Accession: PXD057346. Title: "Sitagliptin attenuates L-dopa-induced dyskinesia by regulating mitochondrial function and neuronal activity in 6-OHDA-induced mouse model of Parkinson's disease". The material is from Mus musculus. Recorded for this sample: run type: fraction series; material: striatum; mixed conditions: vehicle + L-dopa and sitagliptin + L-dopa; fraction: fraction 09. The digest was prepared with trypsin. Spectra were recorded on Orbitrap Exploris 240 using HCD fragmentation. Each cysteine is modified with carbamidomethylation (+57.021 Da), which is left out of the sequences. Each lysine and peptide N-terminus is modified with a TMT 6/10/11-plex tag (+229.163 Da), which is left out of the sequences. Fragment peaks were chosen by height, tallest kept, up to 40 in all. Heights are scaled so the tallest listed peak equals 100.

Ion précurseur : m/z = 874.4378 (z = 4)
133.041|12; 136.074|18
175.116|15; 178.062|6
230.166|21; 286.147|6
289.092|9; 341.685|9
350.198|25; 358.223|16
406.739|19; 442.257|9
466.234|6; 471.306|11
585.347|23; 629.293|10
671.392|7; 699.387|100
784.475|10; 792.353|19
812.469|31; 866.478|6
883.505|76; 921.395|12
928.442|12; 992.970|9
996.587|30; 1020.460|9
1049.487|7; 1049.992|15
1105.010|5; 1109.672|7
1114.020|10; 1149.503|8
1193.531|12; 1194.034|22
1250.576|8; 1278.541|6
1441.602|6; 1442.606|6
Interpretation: QLNNLALLCQNQGKYEEVEYYYQR, 99%
PTMs: only the fixed ones | Chemical formula: C150[13C]8H242N38[15N]2O47S | Bonds covered: 19 of 23 | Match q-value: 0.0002 | Taxon: Mus musculus
Interpreted peaks:
175.116	y1
466.234	y3
629.293	y4
792.353	y5
921.395	y6
1020.460	y7
1149.503	y8
1278.541	y9
1441.602	y10
928.442	y12^2
1049.487	y14^2
1193.531	y16^2
358.223	b1
471.306	b2
585.347	b3
699.387	b4
812.469	b5
883.505	b6
996.587	b7
1109.672	b8
286.147	y2-17
1105.010	y15-17^2
866.478	b6-17
671.392	a4
784.475	a5
289.092	int CQ
133.041	Imm-C(cam)
136.074	Imm-Y
230.166	whole tag
1049.992	y14^2 iso1
1194.034	y16^2 iso1
1442.606	y10 iso1